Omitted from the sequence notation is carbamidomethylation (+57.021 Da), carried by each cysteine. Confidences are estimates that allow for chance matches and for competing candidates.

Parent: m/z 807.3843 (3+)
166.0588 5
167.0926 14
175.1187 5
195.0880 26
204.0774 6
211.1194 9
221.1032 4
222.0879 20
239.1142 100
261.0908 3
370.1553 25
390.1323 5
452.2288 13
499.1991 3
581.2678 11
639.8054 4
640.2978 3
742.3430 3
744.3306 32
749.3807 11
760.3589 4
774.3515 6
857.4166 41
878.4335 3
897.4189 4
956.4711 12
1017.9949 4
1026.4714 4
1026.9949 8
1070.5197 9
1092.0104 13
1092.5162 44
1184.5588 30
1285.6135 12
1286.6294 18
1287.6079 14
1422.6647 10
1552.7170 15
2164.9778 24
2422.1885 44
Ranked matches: {"THMEELKEHTNNVLYENYR": "99%"}
Molecular formula: C104H158N30O35S
Calculated monoisotopic mass: 2419.1227 Da
Mass error: +3.5 ppm
Explained intensity: 56%
Bonds covered: 13 of 18
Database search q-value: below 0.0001
Protein match: Septin-type G domain-containing protein (SMACR_00919, A0A8S8ZRU6)
Stretches of unproven order: T1-H2, E5-E8, N17-Y18
Fragment ions:
y_1	175.1187
a_2	211.1194
b_2-H2O	221.1032
b_2	239.1142
int. ME	261.0908
b_3	370.1553
int. MEE	390.1323
y_3	452.2288
b_4	499.1991
y_4	581.2678
y_5	744.3306
y_6	857.4166
y_7	956.4711
y_8	1070.5197
y_9	1184.5588
y_10	1285.6135
y_11	1422.6647
y_17-NH3	2164.9778

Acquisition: Sample: Sordaria macrospora. Conditions of this sample: strain: R19027 (wild type); genotype: wild type; genome: PRJNA391581; material: mycelium; time: 7 days; medium: BMM liquid medium; method: trypsin digestion, pH 8. The protein sample was treated with trypsin for digestion.